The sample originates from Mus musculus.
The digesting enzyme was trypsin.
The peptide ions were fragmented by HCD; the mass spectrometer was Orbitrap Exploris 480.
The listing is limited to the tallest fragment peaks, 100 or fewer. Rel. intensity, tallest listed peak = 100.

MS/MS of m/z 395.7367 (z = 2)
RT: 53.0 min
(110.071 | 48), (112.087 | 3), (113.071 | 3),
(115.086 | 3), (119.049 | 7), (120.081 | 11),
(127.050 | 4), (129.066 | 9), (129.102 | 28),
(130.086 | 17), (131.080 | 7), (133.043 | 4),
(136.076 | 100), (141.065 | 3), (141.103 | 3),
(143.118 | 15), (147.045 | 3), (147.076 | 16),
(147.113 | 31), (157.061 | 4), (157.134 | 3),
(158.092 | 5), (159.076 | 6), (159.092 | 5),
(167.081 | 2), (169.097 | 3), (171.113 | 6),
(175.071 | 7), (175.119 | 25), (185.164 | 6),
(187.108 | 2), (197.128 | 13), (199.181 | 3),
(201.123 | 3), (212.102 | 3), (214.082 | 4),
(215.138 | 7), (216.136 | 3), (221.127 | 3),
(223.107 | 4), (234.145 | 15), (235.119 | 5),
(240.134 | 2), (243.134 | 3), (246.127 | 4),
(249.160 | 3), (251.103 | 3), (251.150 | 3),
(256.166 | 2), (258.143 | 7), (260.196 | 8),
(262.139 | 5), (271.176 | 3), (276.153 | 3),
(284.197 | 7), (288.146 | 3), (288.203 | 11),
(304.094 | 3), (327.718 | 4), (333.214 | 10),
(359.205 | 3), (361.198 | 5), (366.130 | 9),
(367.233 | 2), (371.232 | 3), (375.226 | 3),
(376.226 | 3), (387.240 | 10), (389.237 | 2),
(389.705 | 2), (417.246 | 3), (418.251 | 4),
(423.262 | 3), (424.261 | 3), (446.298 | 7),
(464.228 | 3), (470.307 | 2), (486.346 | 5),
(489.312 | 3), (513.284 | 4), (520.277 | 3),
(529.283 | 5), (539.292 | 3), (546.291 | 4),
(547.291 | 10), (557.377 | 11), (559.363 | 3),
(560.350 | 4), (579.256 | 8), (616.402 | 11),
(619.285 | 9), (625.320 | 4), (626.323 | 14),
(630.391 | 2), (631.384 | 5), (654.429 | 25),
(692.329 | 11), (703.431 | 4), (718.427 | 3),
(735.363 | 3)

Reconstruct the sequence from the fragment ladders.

The precursor sits at m/z 395.7367 with charge 2+, so the neutral mass is 789.459 Da.

y series from the C-terminal end, starting value H2O + H+ (19.018):
y1 147.113: +128.095 = K
y2 234.145: +87.032 = S
y3 333.214: +99.069 = V
y4 446.298: +113.084 = L/I
y6 616.402: +170.104 = tentatively A + V, or G + L/I, order unknown
y7 703.431: +87.029 = S
From the last y ion to the intact peptide (MH+): 87.04 = S

Sequence with mass gaps: SS[170.104]LVSK. L is written for L/I.

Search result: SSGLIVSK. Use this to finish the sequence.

GL weighs 170.106, for the gap of 170.104.
Whole peptide: calculated 789.460 Da, measured 789.459.

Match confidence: very strong
Assignments: 147.11: y1 | 129.10: y1-H2O | 130.09: y1-NH3 | 147.08: a2 | 234.15: y2 | 616.40: y6 | 333.21: y3 | 446.30: y4 | 215.14: y4-NH3^2+ | 175.07: b2 | 214.08: b3-H2O | 703.43: y7 | 157.06: b2-H2O | 216.14: y2-H2O